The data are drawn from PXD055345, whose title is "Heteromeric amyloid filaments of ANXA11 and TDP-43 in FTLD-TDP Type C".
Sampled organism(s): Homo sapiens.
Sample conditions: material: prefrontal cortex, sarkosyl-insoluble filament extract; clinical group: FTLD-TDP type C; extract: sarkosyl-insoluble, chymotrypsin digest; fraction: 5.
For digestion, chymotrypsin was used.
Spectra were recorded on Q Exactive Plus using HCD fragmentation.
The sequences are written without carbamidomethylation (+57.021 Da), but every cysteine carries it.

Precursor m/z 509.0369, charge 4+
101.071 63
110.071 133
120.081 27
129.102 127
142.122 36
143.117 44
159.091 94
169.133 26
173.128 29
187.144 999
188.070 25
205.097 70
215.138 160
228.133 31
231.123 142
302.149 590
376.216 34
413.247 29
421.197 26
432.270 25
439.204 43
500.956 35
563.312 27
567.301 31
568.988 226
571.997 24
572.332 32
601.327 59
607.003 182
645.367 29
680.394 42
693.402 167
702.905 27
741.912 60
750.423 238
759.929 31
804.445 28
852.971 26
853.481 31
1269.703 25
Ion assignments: y1 205.097 | y2 302.149 | y3 439.204 | y4 567.301 | y5 680.394 | y6^2 376.216 | y14^2 804.445 | y15^2 852.971 | y15^3 568.988 | y16^3 607.003 | b2 215.138 | y3-H2O 421.197 | y13-H2O^2 759.929 | a2 187.144 | internal IN 228.133 | immonium H 110.071 | immonium W 159.091
First choice: TINPAKRITASEALKHPW
Certainty: 45%
Could also be: TINPSKRITAAEALKHPW [40%]
More than one sequence is compatible with the scan.
Precursor neutral mass: 2032.118 Da